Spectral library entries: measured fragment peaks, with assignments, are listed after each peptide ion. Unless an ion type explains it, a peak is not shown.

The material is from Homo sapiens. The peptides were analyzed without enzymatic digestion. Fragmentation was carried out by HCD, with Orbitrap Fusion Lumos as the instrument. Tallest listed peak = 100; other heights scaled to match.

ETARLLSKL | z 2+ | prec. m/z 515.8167
132.102  13 = y1,
203.103  11 = a2,
213.087  7 = b2-H2O,
260.197  23 = y2,
347.229  18 = y3,
440.225  8 = b4-H2O,
450.269  29 = b8^2,
451.296  11 = y8^2,
506.812  69 = p-H2O^2,
553.309  12 = b5-H2O,
571.318  8 = b5,
656.409  17 = a6,
666.394  42 = b6-H2O,
684.404  79 = b6,
743.443  13 = a7,
753.426  70 = b7-H2O,
771.436  100 = b7,
800.537  15 = y7,
881.524  8 = b8-H2O,
899.537  34 = b8
Estimated confidence: 0.99

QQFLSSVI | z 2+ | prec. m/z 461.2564
120.081  15 = F immonium,
132.102  100 = y1,
159.113  6 = int SV-CO,
173.128  5 = int LS-CO,
187.108  6 = int SV,
201.124  8 = int LS,
231.170  14 = y2,
233.164  6 = int FL-CO,
239.114  10 = b2-H2O,
240.098  20 = b2-NH3,
248.139  5 = int QF-CO,
257.124  29 = b2,
261.159  7 = int FL,
276.134  7 = int QF,
386.182  12 = b3-H2O,
387.166  69 = b3-NH3,
389.219  8 = int QFL,
404.193  36 = b3,
499.267  17 = b4-H2O,
500.249  25 = b4-NH3,
517.277  15 = b4,
586.298  11 = b5-H2O,
587.288  6 = b5-NH3,
604.309  4 = b5,
673.331  24 = b6-H2O,
691.341  10 = b6
Estimated confidence: 0.99

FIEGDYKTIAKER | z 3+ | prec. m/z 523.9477
120.081  32 = F immonium,
136.076  4 = Y immonium,
175.119  5 = y1,
215.139  2 = int TI,
233.165  57 = a2,
243.134  1 = int IE,
261.160  11 = b2,
284.088  3 = int EGD-H2O,
292.166  4 = int YK,
302.098  5 = int EGD,
304.162  2 = y2,
359.217  1 = y6^2,
390.202  1 = b3,
423.265  3 = y7^2,
432.257  4 = y3,
465.163  1 = int EGDY,
474.925  1 = y12^3,
495.791  2 = y8-H2O^2,
503.294  13 = y4,
504.796  17 = y8^2,
562.309  3 = y9^2,
581.815  1 = y10-H2O^2,
590.820  27 = y10^2,
616.378  10 = y5,
646.336  34 = y11-H2O^2,
655.342  100 = y11^2,
699.416  2 = y6-H2O,
702.878  1 = y12-H2O^2,
711.884  22 = y12^2,
717.426  29 = y6,
845.521  9 = y7,
1008.584  3 = y8,
1180.633  1 = y10
Estimated confidence: 0.99

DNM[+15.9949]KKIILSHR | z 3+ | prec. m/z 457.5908
175.119  19 = y1,
199.181  7 = int II-CO,
201.123  3 = int LS,
213.051  3 = b2-NH3,
227.175  4 = int II,
230.077  9 = b2,
256.651  7 = y4^2,
257.197  2 = int KK,
276.137  3 = int M[+15.9949]K,
312.178  10 = y2,
313.194  6 = y5^2,
364.692  6 = b6-H2O^2,
373.697  9 = b6^2,
377.113  4 = b3,
381.200  3 = y3-H2O,
382.183  2 = y3-NH3,
399.210  73 = y3,
419.252  6 = y10^3,
430.236  5 = b7^2,
433.782  3 = y7^2,
436.258  22 = p-CH4SO^3,
451.589  4 = p-H2O^3,
451.917  9 = p-NH3^3,
488.180  2 = b4-NH3,
494.283  4 = y4-H2O,
495.265  3 = y4-NH3,
497.831  5 = y8^2,
512.294  100 = y4,
539.348  5 = y9-CH4SO^2,
569.305  5 = b5-CH4SO,
571.349  6 = y9^2,
616.275  3 = b5-NH3,
625.379  45 = y5,
633.303  9 = b5,
682.389  8 = b6-CH4SO,
728.375  5 = b6-H2O,
729.363  6 = b6-NH3,
738.463  13 = y6,
746.386  11 = b6,
795.473  2 = b7-CH4SO,
859.471  4 = b7,
866.557  4 = y7
Estimated confidence: 0.99

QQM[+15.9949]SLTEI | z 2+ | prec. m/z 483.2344
132.102  100 = y1,
240.097  13 = b2-NH3,
243.134  92 = y2-H2O,
257.125  14 = b2,
340.163  8 = b3-CH4SO,
348.158  11 = int M[+15.9949]SL,
387.133  37 = b3-NH3,
404.161  11 = b3,
473.181  17 = b4-H2O,
474.163  18 = b4-NH3,
491.192  29 = b4,
576.285  15 = a5,
586.264  23 = b5-H2O,
604.281  24 = b5,
687.313  32 = b6-H2O,
688.303  16 = b6-NH3,
705.328  9 = b6,
816.354  17 = b7-H2O,
834.370  9 = b7
Estimated confidence: 0.99